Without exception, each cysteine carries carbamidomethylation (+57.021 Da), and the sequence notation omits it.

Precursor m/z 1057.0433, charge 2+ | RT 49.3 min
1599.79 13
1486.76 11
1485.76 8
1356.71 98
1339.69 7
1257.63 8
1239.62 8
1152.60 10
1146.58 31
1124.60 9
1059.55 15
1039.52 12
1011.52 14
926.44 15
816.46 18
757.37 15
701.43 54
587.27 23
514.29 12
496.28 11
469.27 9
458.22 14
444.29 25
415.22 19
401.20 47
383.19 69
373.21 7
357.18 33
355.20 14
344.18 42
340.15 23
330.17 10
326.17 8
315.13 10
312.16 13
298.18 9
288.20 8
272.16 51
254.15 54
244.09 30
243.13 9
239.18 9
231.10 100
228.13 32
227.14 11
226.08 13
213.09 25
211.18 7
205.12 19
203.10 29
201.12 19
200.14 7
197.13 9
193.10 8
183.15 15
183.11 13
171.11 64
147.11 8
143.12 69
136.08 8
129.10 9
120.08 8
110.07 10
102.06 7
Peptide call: AVTELNEPLSNEDRNLLSV
Conf.: 0.98
Not ruled out: nothing close
Modified residues: none
Elemental formula: C89H149N25O34
Theoretical neutral mass: 2112.0699 Da
Matched intensity: 78%
Source protein: 14-3-3 protein eta (YWHAH, Q04917)
Species: Homo sapiens
Residues whose order the peaks leave open: A1-V2, P8-L9, N11-E12, R14-L17, S18-V19
Peak annotations: E immonium 102.06 | a2 143.12 | b2 171.11 | int VT-H2O 183.11 | int LN-CO 200.14 | int VT 201.12 | int TE-CO 203.10 | y2 205.12 | int TE-H2O 213.09 | int NE-H2O 226.08 | int LN 228.13 | int TE 231.10 | int EL 243.13 | int NE 244.09 | b3-H2O 254.15 | b3 272.16 | int PLS 298.18 | int VTE-H2O 312.16 | int TEL-H2O 326.17 | int VTE 330.17 | int TEL 344.18 | int ELN 357.18 | a4 373.21 | b4-H2O 383.19 | b4 401.20 | int TELN 458.22 | b5-H2O 496.28 | b5 514.29 | y6 701.43 | b7 757.37 | y7 816.46 | y9 1059.55 | y10 1146.58 | y12-NH3 1339.69 | y12 1356.71 | y13 1485.76 | y13 isotope 1486.76 | y14 1599.79

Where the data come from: The sample analysed here came from Homo sapiens. Conditions of this sample: clinical group: histologically normal; time: adult; material: monocytes; extract: basic reversed-phase peptide fractionation; method: basic reversed-phase fractionation, LTQ Orbitrap Velos; fraction: 01. The fragmentation method was HCD.